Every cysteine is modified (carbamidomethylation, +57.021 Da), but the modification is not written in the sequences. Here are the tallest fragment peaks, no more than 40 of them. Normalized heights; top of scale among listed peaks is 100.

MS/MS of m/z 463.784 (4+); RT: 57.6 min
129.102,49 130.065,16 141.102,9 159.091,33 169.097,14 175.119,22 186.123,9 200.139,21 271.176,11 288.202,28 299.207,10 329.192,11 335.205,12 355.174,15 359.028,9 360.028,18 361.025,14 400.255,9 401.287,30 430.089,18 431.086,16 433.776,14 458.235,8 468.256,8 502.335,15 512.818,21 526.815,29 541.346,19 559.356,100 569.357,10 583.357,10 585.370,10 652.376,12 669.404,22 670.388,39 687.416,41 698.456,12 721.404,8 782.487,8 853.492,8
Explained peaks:
175.119	y1 +R
288.202	y2 +L
401.287	y3 +L
502.335	y4 +T
559.356	y5 +G
687.416	y6 +Q
200.139	b2 +AK
299.207	b3 +V
400.255	b4 +T
585.370	b6 +GK
698.456	b7 +I
433.776	b9^2+ +PA
526.815	b10^2+ +W
583.357	b11^2+ +L
271.176	y2-NH3
541.346	y5-H2O
669.404	y6-H2O
670.388	y6-NH3
335.205	y6-H2O^2+
782.487	y7-H2O
141.102	b3-H2O^2+
169.097	PA internal
186.123	GK internal
355.174	PAW internal
468.256	IPAW internal
159.091	imm W
Best hit: AKVTGKIPAWLQGTLLR, probability 0.99
Mods: none
Share of listed intensity explained: 72%
Backbone bonds with an ion: 13 of 16
Taxon: Homo sapiens
Observed mass: 1851.107 Da

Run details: The sample was prepared from Homo sapiens. The protease used was trypsin. MS2 fragmentation method: HCD.